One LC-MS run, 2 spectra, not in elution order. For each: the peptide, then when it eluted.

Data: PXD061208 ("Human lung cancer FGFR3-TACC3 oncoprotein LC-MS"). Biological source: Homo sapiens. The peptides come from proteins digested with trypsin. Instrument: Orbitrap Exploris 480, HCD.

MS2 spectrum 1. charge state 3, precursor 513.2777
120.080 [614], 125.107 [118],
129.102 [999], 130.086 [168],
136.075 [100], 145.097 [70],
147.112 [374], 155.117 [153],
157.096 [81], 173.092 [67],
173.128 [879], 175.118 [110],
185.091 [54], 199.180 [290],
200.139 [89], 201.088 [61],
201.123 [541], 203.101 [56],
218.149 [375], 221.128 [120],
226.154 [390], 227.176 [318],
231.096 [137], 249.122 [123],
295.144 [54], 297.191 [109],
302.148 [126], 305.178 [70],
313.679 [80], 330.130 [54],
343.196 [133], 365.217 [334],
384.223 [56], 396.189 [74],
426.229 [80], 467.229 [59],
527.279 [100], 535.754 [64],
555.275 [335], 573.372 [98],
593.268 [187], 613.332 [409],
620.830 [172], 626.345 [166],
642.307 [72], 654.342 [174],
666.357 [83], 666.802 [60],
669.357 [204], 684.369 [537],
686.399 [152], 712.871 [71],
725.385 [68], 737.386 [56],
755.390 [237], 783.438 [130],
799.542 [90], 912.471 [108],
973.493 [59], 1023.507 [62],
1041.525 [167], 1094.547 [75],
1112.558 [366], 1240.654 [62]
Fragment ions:
y1: 147.112
y2: 218.149
y3: 365.217
y5: 613.332
y6: 684.369
y7: 783.438
y8: 912.471
y9: 1041.525
y10: 1112.558
y11: 1240.654
y11(2+): 620.830
y12(2+): 669.357
y13(2+): 712.871
b2: 201.123
b6: 626.345
b6(2+): 313.679
b7: 755.390
y1-H2O: 129.102
y1-NH3: 130.086
y2-H2O: 200.139
y6-H2O: 666.357
y9-H2O: 1023.507
y10-H2O: 1094.547
b7-H2O: 737.386
a2: 173.128
internal-AT-CO: 145.097
internal-SP-CO: 157.096
internal-AT: 173.092
internal-SP: 185.091
internal-AE: 201.088
internal-TF-CO: 221.128
internal-PK: 226.154
internal-TF: 249.122
internal-FF: 295.144
internal-PKA: 297.191
internal-AEE: 330.130
internal-SPKA: 384.223
internal-TFF: 396.189
internal-ATFF: 467.229
internal-PKAEE: 555.275
internal-PKAEEV: 654.342
F immonium: 120.080
Possible peptides:
1. LSPKAEEVATFFAK (prob. 99%)
Eluted at 38.1 min

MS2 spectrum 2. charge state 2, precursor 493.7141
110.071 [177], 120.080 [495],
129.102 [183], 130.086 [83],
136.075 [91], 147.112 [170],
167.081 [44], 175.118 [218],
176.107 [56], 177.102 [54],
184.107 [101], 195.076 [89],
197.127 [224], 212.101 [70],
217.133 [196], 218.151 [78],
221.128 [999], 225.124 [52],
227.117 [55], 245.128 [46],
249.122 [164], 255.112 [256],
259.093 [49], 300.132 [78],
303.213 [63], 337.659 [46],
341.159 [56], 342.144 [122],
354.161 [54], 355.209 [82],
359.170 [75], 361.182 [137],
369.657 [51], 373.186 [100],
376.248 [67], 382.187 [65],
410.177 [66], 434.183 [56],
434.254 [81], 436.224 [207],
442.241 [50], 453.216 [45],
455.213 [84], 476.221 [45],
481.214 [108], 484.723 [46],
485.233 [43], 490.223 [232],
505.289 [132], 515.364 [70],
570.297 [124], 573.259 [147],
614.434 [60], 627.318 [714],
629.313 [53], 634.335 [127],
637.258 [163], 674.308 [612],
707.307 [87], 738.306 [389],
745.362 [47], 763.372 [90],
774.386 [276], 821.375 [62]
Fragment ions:
y1: 175.118
y3: 361.182
y4: 490.223
y5: 637.258
y6: 738.306
y6(2+): 369.657
b2: 249.122
y5-CH4SO: 573.259
y6-CH4SO: 674.308
y6-CH4SO(2+): 337.659
y7-CH4SO: 821.375
y7-H2O(2+): 434.183
a2: 221.128
F immonium: 120.080
Possible peptides:
1. TFTM(+15.99)EGER (prob. 99%)
Eluted at 15.7 min